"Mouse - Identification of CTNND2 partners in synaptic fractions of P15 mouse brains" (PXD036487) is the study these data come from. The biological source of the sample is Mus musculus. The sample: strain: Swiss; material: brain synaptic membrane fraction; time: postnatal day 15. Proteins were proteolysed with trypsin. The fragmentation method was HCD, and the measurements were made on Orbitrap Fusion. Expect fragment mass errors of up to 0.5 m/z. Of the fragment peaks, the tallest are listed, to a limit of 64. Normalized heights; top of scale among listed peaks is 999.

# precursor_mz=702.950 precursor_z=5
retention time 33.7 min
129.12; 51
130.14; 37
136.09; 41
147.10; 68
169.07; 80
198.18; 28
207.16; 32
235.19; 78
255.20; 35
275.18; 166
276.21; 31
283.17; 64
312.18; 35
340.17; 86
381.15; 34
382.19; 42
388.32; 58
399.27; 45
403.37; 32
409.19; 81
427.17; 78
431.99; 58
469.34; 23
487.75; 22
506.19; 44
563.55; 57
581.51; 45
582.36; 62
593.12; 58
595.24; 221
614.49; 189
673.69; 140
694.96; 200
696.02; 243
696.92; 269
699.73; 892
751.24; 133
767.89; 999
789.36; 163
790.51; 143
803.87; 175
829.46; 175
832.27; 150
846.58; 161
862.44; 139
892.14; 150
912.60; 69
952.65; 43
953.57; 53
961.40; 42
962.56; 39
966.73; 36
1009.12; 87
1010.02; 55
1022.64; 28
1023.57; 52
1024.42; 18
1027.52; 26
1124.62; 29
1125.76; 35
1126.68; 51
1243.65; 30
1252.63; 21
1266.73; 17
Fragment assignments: 147.10 = y1 +K, 403.37 = y6(2+), 862.44 = y7 +G, 431.99 = y7(2+), 1124.62 = y9 +YV, 1252.63 = y10 +Q, 892.14 = y15(2+), 1009.12 = y17(2+) +PH, 751.24 = y19(3+) +PH, 829.46 = y21(3+) +PH, 129.12 = y1-18, 169.07 = b2-18, 283.17 = b4-18, 340.17 = b5-18, 427.17 = b6-18, 595.24 = b8-18, 699.73 = parent-18(5+), 136.09 = imm Y
Sequence: EGGGGSPAYHLPHPHPHPPQHAQYVGPYRLEK - fairly confident, 90%
Mods: none
Formula: C160H228N48O43
Matched intensity: 35%
Cleavages seen: 9 of 31
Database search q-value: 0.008
Precursor neutral mass: 3509.714 Da
Stretches of unproven order: E1-L11, P12-H13, P14-H15, P16-H17, P18-A22, Y24-V25, P27-E31